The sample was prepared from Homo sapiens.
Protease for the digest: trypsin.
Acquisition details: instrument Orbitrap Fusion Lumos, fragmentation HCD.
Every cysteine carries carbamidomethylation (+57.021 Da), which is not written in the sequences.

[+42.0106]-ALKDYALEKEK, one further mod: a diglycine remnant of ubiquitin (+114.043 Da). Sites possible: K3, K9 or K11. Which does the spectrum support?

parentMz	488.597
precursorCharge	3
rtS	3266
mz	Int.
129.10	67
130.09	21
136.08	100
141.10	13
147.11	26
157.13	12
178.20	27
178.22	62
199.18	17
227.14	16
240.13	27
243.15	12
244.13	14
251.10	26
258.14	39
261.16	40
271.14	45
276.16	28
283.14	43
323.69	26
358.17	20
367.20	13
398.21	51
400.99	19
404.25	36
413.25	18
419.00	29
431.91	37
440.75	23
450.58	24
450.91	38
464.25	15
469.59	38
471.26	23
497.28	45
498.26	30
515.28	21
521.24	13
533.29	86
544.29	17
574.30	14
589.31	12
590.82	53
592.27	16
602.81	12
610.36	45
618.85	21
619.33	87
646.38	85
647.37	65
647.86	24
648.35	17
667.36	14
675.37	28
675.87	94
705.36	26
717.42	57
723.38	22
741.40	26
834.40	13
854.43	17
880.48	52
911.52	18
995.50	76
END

The modified site is K3, giving [+42.0106]-ALK[+114.0429]DYALEKEK. Placement on K3 fits y4 at 533.29, y5 at 646.38 and y8 at 995.50; placement on K9 does not. ion(s): y4 at 533.29, y5 at 646.38 and y8 at 995.50 | fits: K3 | does not fit: K11.

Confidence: 99%
Ions assigned: 129.10 [y1-H2O] | 130.09 [y1-NH3] | 136.08 [imm(Y)] | 147.11 [y1] | 227.14 [b2] | 258.14 [y2-H2O] | 276.16 [y2] | 323.69 [y5^2+] | 358.17 [internal-K[+114.0429]D] | 404.25 [y3] | 440.75 [y7^2+] | 450.91 [y10^3+] | 471.26 [internal-LK[+114.0429]D] | 498.26 [y8^2+] | 515.28 [y4-H2O] | 521.24 [internal-K[+114.0429]DY] | 533.29 [y4] | 619.33 [y9^2+] | 646.38 [y5] | 667.36 [y10-NH3^2+] | 675.87 [y10^2+] | 717.42 [y6] | 880.48 [y7] | 995.50 [y8]